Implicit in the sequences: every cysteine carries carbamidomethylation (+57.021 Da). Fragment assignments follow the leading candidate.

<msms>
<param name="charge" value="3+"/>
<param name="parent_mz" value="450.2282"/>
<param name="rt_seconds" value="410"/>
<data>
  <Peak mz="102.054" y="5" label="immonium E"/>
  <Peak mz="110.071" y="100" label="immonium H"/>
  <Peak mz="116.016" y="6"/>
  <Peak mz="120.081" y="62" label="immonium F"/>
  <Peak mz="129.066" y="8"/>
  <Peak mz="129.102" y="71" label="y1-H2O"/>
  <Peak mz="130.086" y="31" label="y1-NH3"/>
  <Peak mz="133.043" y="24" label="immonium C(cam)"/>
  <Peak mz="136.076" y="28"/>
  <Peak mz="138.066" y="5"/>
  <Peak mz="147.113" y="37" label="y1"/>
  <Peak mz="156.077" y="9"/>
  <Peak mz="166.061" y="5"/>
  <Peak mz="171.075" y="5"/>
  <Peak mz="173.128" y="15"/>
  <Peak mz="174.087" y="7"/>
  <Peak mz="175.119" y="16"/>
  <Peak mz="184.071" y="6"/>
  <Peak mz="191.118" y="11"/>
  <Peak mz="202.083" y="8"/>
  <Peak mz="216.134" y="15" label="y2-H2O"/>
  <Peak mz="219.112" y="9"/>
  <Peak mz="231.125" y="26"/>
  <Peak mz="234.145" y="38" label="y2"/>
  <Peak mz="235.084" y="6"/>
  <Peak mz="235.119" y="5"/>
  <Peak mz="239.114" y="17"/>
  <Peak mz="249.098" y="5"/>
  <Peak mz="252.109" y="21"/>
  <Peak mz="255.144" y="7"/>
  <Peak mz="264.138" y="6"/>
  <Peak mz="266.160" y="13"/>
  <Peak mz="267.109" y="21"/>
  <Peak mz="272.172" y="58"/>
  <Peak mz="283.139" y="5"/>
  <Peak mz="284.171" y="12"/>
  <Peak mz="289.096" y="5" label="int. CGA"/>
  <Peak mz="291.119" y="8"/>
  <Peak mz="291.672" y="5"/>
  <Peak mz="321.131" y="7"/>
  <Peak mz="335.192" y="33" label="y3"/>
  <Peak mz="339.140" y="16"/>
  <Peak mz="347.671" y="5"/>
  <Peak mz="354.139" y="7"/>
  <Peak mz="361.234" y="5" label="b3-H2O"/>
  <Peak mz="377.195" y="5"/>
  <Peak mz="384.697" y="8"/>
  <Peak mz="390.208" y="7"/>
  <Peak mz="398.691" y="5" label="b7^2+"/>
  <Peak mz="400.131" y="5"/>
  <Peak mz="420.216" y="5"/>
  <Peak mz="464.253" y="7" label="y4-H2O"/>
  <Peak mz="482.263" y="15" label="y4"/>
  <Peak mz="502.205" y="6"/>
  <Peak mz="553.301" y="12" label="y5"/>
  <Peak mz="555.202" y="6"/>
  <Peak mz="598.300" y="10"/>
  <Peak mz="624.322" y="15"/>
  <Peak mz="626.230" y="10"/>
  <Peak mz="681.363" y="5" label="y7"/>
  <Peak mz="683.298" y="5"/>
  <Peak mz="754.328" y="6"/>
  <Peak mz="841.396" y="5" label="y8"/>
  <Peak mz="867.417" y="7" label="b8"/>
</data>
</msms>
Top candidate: LKHECGAAFTSK (prob. 0.99)
Precursor error: +1.7 ppm; Explained intensity: 51%; Bonds covered: 7 of 11; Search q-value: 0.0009; Order not fixed by the main ion series: L1-E4, G6-A7

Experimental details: Species of origin: Homo sapiens. Sample conditions: strain: MCF-7; material: cells; health: breast cancer cell line; extract: anti-Flag affinity purification. Digestion protease: trypsin. Tandem mass spectra were obtained on Q Exactive by means of HCD fragmentation.